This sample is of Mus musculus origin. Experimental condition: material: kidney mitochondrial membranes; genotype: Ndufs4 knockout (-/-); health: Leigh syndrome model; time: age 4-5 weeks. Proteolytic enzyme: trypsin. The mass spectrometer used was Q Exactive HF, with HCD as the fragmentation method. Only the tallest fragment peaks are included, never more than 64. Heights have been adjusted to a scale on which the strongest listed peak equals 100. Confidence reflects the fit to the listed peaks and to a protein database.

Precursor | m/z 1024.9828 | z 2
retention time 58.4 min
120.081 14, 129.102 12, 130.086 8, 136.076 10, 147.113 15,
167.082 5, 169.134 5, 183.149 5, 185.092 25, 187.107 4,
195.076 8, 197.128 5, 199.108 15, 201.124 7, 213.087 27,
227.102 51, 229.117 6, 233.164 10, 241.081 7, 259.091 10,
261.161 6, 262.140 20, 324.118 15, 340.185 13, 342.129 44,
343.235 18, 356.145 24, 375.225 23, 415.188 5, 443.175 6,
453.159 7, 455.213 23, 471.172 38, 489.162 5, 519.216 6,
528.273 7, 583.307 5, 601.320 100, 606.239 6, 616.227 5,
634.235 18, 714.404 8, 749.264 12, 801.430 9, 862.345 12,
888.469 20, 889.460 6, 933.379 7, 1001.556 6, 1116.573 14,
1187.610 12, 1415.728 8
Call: DPEEYDLADLSSLPEIDK [0.99]
Modified residues: none
Chemical formula: C89H137N19O36
Error: +1.8 ppm
Share of listed intensity explained: 87%
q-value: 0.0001
Observed mass: 2047.951 Da
Termini: one end was not made by the enzyme
Residues whose order the peaks leave open: D1-P2, P14-E15
Peaks accounted for: 147.113 -> y1+, 262.140 -> y2+, 375.225 -> y3+, 601.320 -> y5+, 714.404 -> y6+, 801.430 -> y7+, 888.469 -> y8+, 1001.556 -> y9+, 1116.573 -> y10+, 1187.610 -> y11+, 1415.728 -> y13+, 213.087 -> b2+, 342.129 -> b3+, 471.172 -> b4+, 634.235 -> b5+, 749.264 -> b6+, 862.345 -> b7+, 933.379 -> b8+, 129.102 -> y1-H2O+, 130.086 -> y1-NH3+, 583.307 -> y5-H2O+, 195.076 -> b2-H2O+, 324.118 -> b3-H2O+, 453.159 -> b4-H2O+, 616.227 -> b5-H2O+, 185.092 -> a2+, 443.175 -> a4+, 606.239 -> a5+, 199.108 -> int(PE-CO), 201.124 -> int(LS), 227.102 -> int(PE), 229.117 -> int(DL), 241.081 -> int(EE-H2O), 259.091 -> int(EE), 340.185 -> int(LPE), 356.145 -> int(PEE), 455.213 -> int(PEID), 136.076 -> imm. Y